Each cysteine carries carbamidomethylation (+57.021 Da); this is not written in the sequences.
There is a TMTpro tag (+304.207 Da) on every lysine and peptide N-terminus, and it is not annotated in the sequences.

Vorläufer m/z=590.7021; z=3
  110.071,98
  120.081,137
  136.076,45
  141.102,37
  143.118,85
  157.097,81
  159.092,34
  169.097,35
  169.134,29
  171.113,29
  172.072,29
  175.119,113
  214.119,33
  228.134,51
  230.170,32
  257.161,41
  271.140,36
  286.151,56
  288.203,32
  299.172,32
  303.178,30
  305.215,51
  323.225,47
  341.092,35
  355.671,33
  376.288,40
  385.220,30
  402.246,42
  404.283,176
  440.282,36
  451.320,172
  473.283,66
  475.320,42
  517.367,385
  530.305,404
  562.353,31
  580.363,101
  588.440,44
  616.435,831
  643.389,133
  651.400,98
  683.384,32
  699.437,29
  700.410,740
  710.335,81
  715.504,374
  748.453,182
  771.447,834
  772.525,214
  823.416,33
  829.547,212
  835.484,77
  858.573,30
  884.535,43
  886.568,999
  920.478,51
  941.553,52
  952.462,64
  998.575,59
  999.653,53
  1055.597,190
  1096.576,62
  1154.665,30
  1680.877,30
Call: VLVVGGGIAGLGAVQR (prob. 0.99)
Modified residues: only the fixed ones
Chemical formula: C73[13C]7H141N21[15N]2O21
Matched intensity: 79%
Backbone bonds with an ion: 15 of 15
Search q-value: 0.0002
Measured neutral mass: 1769.084 Da
Order not shown by the fragments: none
Annotated peaks:
- 143.118: int. GI-CO
- 157.097: int. VG
- 171.113: int. GI
- 172.072: int. GGG
- 175.119: y1
- 214.119: int. VGG
- 228.134: int. VQ
- 271.140: int. VGGG
- 286.151: y2-NH3
- 299.172: int. AVQ
- 303.178: y2
- 305.215: cleaved tag
- 376.288: a1
- 385.220: y3-NH3
- 402.246: y3
- 404.283: b1
- 473.283: y4
- 517.367: b2
- 530.305: y5
- 588.440: a3
- 616.435: b3
- 643.389: y6
- 683.384: y7-NH3
- 700.410: y7
- 715.504: b4
- 771.447: y8
- 772.525: b5
- 829.547: b6
- 858.573: a7
- 884.535: y9
- 886.568: b7
- 941.553: y10
- 998.575: y11
- 999.653: b8
- 1055.597: y12
- 1154.665: y13

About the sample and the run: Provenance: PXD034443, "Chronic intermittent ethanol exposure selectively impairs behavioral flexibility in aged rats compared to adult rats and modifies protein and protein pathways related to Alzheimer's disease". This one is from Rattus norvegicus. Conditions of this sample: material: hippocampus; time: young adult (8 weeks old at start); tmt mix: ethanol gavage and water gavage rats; fraction: 23. Digested with trypsin. Instrument used: Q Exactive HF.